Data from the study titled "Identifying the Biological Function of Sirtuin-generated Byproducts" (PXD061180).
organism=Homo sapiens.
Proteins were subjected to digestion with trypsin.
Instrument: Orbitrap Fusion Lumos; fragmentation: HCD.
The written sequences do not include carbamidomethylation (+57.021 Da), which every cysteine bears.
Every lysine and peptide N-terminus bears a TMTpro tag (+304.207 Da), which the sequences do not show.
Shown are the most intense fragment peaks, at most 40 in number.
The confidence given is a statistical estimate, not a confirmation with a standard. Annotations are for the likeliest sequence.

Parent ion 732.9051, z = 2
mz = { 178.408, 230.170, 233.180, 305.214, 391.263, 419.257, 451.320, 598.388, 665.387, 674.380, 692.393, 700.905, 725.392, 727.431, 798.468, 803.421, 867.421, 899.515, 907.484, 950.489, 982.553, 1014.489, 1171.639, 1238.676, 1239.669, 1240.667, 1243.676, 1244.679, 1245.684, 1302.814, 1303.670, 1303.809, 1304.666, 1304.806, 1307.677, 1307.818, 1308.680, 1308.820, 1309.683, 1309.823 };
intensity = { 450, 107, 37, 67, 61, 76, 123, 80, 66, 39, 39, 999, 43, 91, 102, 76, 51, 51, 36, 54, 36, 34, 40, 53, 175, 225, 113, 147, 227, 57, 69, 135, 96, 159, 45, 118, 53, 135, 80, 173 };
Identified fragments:
305.21 whole tag
391.26 a1
419.26 b1
451.32 y1
598.39 y2
674.38 b4-64
700.91 parent-64^2
727.43 y3
798.47 y4
803.42 b5-64
867.42 b5
899.52 y5
950.49 b6-64
982.55 y6-64
1014.49 b6
Sequence: NM[Oxidation]TAEFK, strong, 85%
Modified residues: oxidation on M2
Molecular formula: C52[13C]14H107N11[15N]4O19S
Calculated mass: 1463.7939 Da
Mass error: +1.2 ppm
Share of listed intensity explained: 40%
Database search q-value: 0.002
Protein match: Ribosomal RNA processing protein 1 homolog B (RRP1B, Q14684)
Observed mass: 1463.796 Da
Stretches of unproven order: none